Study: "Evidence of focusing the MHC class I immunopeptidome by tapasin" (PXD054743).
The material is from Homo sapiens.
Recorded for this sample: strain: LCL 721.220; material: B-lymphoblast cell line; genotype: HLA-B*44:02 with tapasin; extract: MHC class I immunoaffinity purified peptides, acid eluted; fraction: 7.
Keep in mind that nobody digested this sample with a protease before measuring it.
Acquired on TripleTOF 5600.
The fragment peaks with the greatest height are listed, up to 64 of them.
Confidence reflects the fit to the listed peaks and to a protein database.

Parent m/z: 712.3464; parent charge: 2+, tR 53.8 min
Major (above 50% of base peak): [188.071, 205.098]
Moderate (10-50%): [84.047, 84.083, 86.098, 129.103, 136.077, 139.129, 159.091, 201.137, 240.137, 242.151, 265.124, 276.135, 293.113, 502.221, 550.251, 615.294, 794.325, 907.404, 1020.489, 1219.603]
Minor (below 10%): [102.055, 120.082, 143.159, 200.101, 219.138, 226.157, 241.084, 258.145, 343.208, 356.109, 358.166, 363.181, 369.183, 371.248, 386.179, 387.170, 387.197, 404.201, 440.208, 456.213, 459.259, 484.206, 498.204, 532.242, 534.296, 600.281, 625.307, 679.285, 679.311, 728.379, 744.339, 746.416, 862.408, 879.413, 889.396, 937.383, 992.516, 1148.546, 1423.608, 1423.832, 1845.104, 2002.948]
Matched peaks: 86.098 (immonium L/I) | 102.055 (immonium E) | 136.077 (immonium Y) | 159.091 (immonium W) | 205.098 (y1) | 276.135 (y2) | 293.113 (b2) | 387.170 (y3-NH3) | 532.242 (b4-H2O) | 550.251 (b4) | 794.325 (b6) | 879.413 (a7) | 889.396 (b7-H2O) | 907.404 (b7) | 1020.489 (b8) | 1148.546 (b9)
Potential peptides:
1. YEKEEDLLQAW [0.99]
Monoisotopic mass: 1422.6667 Da
Precursor mass error: +8.1 ppm
Share of listed intensity explained: 39%
Bond coverage: 7 of 10
Source protein: DNA polymerase delta catalytic subunit (POLD1, P28340)
Observed mass: 1422.678 Da